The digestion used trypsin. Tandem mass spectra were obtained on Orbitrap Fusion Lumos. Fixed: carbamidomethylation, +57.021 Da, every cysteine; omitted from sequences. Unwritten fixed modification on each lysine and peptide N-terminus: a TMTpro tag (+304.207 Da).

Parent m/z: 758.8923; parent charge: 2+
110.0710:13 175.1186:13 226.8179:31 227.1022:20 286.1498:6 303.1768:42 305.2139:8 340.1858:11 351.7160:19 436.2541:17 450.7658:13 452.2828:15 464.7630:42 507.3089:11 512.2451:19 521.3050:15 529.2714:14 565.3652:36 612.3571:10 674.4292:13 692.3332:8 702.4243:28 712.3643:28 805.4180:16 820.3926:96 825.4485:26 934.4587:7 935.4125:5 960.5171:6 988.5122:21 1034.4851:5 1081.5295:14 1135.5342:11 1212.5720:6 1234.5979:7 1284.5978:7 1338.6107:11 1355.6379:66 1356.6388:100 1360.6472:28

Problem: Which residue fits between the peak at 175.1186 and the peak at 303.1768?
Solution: Peak-to-peak difference 128.0582; matches glutamine (Q), residue mass 128.0586.

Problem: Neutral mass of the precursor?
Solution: 1515.770 Da, from (m/z − 1.00728) × 2.

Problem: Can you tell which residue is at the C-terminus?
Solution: Arginine (R)

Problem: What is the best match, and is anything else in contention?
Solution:
1. MFELYPEQR | very strong, 99%

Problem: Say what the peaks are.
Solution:
* 303.1768 = y(2)
* 712.3643 = b(3)
* 825.4485 = b(4)
* 988.5122 = b(5)
* 512.2451 = y(4)-NH3
* 436.2541 = b(1)
* 805.4180 = y(6)
* 1081.5295 = y(8)
* 529.2714 = y(4)
* 175.1186 = y(1)
* 692.3332 = y(5)
* 305.2139 = tag ion
* 934.4587 = y(7)
* 960.5171 = a(5)
* 286.1498 = y(2)-NH3
Looks chimeric with: FLHPEIVTVDPGYAEAGR, charge 3, m/z 759.07; its peaks: b(2) 565.3652, b(3) 702.4243, y(8) 820.3926, y(10) 1034.4851, y(11) 1135.5342, y(12) 1234.5979